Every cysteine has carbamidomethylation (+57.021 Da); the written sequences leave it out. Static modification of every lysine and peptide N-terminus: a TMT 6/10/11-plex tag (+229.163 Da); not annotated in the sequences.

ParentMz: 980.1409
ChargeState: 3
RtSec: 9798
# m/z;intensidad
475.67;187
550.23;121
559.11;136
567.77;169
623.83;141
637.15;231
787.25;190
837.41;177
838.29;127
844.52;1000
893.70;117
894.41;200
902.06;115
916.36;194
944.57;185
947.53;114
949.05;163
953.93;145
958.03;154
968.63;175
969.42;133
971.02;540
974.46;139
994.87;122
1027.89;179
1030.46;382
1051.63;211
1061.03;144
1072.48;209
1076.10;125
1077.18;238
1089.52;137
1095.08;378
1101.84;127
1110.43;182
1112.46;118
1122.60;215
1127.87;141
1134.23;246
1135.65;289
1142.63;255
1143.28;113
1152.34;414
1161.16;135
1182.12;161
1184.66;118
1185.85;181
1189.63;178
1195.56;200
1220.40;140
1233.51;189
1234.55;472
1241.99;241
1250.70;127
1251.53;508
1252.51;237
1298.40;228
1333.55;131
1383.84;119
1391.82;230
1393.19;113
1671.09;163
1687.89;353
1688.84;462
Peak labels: 550.23 y4 | 637.15 y5 | 787.25 b5 | 837.41 y7 | 844.52 y14²⁺ | 894.41 y15²⁺ | 916.36 b14-H2O²⁺ | 944.57 y16²⁺ | 974.46 y8 | 994.87 y17²⁺ | 1051.63 b16²⁺ | 1072.48 y9-NH3 | 1089.52 y9 | 1095.08 b17²⁺ | 1142.63 b18-H2O²⁺ | 1152.34 b8 | 1220.40 y10 | 1233.51 b9-H2O | 1234.55 b20-H2O²⁺ or b9-NH3 | 1251.53 b9 | 1252.51 b9 iso1 | 1298.40 y22²⁺ | 1333.55 y11 | 1687.89 y14
Suggested sequence: NPMTNYTTVPQELMDHSISPFMR
Reliability: almost certain, 99%
Modifications: only the fixed ones
Chemical formula: C125[13C]4H201N32[15N]O39S3
Theoretical neutral mass: 2937.4026 Da
Mass error: -0.6 ppm
Explained intensity: 47%
Bond coverage: 14 of 22
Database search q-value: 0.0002
From protein: Sulfotransferase 1A3 (SULT1A3, P0DMM9)
Stretches of unproven order: P2-N5, P10-E12, P20-R23

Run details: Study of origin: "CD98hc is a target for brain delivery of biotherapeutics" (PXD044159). The specimen is from Homo sapiens. Digest: trypsin. Spectra were recorded on Orbitrap Fusion using CID fragmentation. Fragment m/z values are accurate only to about 0.5.